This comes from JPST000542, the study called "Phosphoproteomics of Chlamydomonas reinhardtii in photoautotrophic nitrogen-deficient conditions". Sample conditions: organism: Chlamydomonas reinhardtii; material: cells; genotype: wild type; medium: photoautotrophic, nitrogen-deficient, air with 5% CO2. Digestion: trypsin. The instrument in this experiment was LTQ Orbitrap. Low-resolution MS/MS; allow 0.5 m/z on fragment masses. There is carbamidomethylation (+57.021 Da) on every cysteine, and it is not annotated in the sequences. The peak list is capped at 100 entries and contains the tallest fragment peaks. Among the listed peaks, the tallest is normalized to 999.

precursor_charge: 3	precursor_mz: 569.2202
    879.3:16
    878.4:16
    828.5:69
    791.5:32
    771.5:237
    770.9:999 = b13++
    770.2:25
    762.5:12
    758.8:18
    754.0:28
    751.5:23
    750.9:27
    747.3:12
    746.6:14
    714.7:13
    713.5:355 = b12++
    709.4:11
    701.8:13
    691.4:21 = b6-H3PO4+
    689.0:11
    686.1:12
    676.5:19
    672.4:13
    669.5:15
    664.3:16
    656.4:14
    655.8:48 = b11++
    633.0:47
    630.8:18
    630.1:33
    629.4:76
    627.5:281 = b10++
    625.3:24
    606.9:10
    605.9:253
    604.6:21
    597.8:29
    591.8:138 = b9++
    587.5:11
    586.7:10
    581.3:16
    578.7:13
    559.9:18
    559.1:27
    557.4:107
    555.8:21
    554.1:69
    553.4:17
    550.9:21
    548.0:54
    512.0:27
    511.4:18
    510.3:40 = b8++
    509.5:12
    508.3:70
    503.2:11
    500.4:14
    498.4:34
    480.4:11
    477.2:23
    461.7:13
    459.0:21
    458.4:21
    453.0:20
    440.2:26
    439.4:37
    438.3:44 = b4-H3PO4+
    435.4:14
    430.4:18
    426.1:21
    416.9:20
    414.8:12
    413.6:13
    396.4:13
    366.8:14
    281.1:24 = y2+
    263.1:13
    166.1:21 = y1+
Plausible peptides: {"RDS[+79.9663]PPRDDYAGDDF": "98%"}
Calculated mass: 1704.6417 Da
Mass error: -1.7 ppm
Explained intensity: 49%
Backbone bonds with an ion: 6 of 13
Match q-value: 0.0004
Measured neutral mass: 1704.639 Da
Order not shown by the fragments: R1-D8